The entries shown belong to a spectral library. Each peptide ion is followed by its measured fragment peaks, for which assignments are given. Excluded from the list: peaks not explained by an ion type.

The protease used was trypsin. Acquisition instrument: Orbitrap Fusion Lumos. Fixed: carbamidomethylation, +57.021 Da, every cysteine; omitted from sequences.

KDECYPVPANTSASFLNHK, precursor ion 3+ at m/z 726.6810
110.071,81 <immonium H>; 129.102,129 <y1-H2O+>; 130.086,67 <y1-NH3+>; 133.043,159 <immonium C(cam)>;
136.075,110 <immonium Y>; 141.102,149 <PA-CO internal>; 147.112,65 <y1+>; 169.096,121 <PA internal>;
169.134,62 <PV-CO internal>; 197.128,45 <PV internal>; 216.097,55 <NT internal>; 266.160,52 <y2-H2O+>;
283.139,231 <PAN internal>; 284.171,119 <y2+>; 398.212,87 <y3+>; 405.104,59 <DEC internal>;
511.302,64 <y4+>; 533.199,68 <b4+>; 635.315,97 <y12-NH3++>; 643.827,135 <y12++>;
668.270,49 <a5+>; 678.246,53 <b5-H2O+>; 696.262,827 <b5+>; 745.396,317 <y6+>;
793.323,79 <b6+>; 816.426,138 <y7+>; 864.388,253 <a7+>; 892.383,999 <b7+>;
903.466,386 <y8+>; 987.496,54 <y9-NH3+>; 1004.509,99 <y9+>; 1060.475,101 <b9+>;
1101.537,58 <y10-NH3+>; 1118.558,188 <y10+>; 1172.565,42 <y11-NH3+>; 1189.608,58 <y11+>;
1269.625,44 <y12-NH3+>; 1286.644,256 <y12+>
Posterior probability: 99%

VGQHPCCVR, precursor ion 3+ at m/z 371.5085
110.071,564 <immonium H>; 129.102,118 <a2+>; 157.096,29 <b2+>; 158.092,32 <y1-NH3+>;
175.119,131 <y1+>; 256.175,46 <y2-H2O+>; 323.146,69 <GQH internal>; 346.155,82 <y5++>;
434.216,48 <y3+>; 594.248,129 <y4+>; 674.277,73 <y5-NH3+>; 691.299,999 <y5+>;
828.356,125 <y6+>
Posterior probability: 99%